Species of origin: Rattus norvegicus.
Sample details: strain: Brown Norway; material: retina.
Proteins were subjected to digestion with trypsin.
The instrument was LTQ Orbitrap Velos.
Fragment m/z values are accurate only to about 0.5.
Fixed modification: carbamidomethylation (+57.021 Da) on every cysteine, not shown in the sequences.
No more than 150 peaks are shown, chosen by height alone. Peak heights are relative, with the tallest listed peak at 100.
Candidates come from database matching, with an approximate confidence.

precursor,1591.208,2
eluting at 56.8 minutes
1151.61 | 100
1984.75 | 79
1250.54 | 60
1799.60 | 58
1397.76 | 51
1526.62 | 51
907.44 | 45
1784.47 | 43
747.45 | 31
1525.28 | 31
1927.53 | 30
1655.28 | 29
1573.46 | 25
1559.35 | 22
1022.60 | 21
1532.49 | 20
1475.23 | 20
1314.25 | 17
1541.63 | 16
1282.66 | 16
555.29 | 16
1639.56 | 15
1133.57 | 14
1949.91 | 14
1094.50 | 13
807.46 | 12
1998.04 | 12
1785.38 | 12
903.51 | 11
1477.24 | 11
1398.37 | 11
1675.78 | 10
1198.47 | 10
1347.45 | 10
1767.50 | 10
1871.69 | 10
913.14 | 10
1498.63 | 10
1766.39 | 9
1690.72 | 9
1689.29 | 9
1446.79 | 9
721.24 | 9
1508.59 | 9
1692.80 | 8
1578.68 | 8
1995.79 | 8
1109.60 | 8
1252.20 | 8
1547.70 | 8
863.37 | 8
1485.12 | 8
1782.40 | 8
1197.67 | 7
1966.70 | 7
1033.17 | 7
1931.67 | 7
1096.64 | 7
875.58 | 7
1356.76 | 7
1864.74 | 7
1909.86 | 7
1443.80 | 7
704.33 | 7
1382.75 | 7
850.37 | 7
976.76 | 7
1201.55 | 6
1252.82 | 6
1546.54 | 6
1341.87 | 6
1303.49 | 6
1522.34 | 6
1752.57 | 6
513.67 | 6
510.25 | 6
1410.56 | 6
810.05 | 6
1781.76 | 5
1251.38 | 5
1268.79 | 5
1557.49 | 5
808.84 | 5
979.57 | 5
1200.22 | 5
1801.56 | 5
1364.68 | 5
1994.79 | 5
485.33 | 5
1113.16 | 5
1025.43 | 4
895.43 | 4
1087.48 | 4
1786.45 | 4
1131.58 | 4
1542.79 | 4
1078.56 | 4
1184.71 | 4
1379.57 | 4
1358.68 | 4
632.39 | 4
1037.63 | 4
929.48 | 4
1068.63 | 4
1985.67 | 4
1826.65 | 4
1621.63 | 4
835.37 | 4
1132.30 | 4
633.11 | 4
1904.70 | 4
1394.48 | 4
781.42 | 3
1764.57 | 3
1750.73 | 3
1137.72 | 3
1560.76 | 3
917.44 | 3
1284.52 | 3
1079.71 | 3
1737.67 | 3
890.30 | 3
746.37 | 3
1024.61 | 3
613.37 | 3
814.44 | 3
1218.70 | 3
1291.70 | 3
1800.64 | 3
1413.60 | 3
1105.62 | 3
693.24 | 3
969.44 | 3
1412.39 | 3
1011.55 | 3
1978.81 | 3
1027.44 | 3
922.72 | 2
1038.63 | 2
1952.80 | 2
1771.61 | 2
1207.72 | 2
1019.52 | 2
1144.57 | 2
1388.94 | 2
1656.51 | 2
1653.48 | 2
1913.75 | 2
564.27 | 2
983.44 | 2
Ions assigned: 747.45 -> y6 | 907.44 -> y7 +C | 1022.60 -> y8 +D | 1151.61 -> y9 +E | 1250.54 -> y10 +V | 1397.76 -> y11 +F | 1526.62 -> y12 +E | 1639.56 -> y13 +L | 1799.60 -> y14 +C | 1984.75 -> y16 +GQ | 1282.66 -> y21++ | 1347.45 -> y22++ +E | 1477.24 -> y24++ +IF | 835.37 -> b7 | 1784.47 -> b15 | 1931.67 -> b16 +F | 1133.57 -> y9-H2O | 1379.57 -> y11-H2O | 1508.59 -> y12-H2O | 1621.63 -> y13-H2O | 1781.76 -> y14-H2O | 1909.86 -> y15-H2O | 1364.68 -> b12-H2O | 1913.75 -> b16-H2O | 807.46 -> a7 | 1251.38 -> y10 M+1 | 1785.38 -> b15 M+1 | 1800.64 -> y14 M+1 | 1985.67 -> y16 M+1
Peptide call: IDIFEGCNFTGQCLEFVEDCPFLQSR
P(correct): 99%
Theoretical neutral mass: 3180.3991 Da | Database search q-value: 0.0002 | Protein: Gamma-crystallin N (Crygn, D3ZEG1) | Position in protein: 97-122 | Precursor neutral mass: 3180.401 Da